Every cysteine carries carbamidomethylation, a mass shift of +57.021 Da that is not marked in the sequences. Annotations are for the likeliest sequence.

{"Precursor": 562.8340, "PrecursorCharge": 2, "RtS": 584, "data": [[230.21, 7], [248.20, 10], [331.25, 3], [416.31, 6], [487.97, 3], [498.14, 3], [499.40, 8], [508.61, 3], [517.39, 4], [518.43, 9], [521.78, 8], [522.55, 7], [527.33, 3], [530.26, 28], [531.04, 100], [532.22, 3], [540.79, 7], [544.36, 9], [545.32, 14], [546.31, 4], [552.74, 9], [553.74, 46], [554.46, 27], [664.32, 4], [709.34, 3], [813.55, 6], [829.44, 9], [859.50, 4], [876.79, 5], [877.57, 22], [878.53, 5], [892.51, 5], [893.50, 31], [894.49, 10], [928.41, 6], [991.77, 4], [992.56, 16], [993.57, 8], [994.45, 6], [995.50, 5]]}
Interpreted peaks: 230.21 y2-H2O+ | 248.20 y2+ | 416.31 y4+ | 499.40 y5-H2O+ | 517.39 y5+ | 553.74 p-H2O++ | 664.32 y6+ | 709.34 b6+ | 859.50 b8-H2O+ | 877.57 b8+ | 878.53 b8+ isotope | 893.50 y8+ | 894.49 y8+ isotope | 992.56 y9+ | 993.57 y9+ isotope
Likeliest peptide: K[Label:2H(4)]VTQM[Oxidation]TPAPK[Label:2H(4)] [very strong, 99%]
Mods: a SILAC label on K1, oxidation on M5 and a SILAC label on K10
Precursor error: +2.1 ppm
Matched intensity: 39%
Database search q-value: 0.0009
Protein match: Large ribosomal subunit protein eL36B (RPL36B, O14455)
Species: Saccharomyces cerevisiae
Order taken from the database: T3-Q4, P7-A8, P9-K10

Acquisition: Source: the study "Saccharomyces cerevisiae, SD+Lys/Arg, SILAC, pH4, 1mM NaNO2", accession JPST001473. The biological source of the sample is Saccharomyces cerevisiae. Sample details: material: whole cells; medium: SD medium pH 4.0 with arginine and lysine; time: 1 h; extract: SDS-PAGE gel slice, trypsin digest; silac mix: light untreated control and heavy 1 mM NaNO2. Digestion was done with trypsin. Instrument = LTQ Orbitrap; fragmentation = CID. Expect fragment mass errors of up to 0.5 m/z.